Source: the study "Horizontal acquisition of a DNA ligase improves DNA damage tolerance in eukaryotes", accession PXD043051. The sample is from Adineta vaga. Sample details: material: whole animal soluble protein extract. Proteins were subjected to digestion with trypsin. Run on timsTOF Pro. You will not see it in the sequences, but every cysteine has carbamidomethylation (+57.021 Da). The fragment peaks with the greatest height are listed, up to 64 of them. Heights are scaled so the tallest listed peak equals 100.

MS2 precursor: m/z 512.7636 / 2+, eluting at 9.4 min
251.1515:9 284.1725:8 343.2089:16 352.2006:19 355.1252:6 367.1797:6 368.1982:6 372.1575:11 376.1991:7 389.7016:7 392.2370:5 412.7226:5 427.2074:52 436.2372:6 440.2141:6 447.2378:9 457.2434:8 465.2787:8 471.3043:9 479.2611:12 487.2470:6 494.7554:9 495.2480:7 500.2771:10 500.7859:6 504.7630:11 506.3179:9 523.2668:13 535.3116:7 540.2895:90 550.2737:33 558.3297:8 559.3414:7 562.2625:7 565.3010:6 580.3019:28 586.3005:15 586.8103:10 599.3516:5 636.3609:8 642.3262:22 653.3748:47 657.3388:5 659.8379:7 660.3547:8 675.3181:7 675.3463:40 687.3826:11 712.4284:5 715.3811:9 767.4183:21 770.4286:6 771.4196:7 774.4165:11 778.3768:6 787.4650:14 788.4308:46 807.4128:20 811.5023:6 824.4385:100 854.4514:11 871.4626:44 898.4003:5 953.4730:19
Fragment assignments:
ion	m/z
y3 +HDR	427.21
y4 +L	540.29
y5 +L	653.37
y6 +N	767.42
y7 +G	824.44
y7 2+	412.72
y8 +E	953.47
b4	372.16
b7 2+ +LLH	368.20
y4-NH3	523.27
y7-NH3	807.41
b4-NH3	355.13
b6-H2O	580.30
LH internal	251.15
LLHD internal	479.26
Best candidate: AEGNLLHDR [confident]
Mods: none; Chemical formula: C42H69N15O15; Monoisotopic mass: 1023.5098 Da; Matched intensity: 45%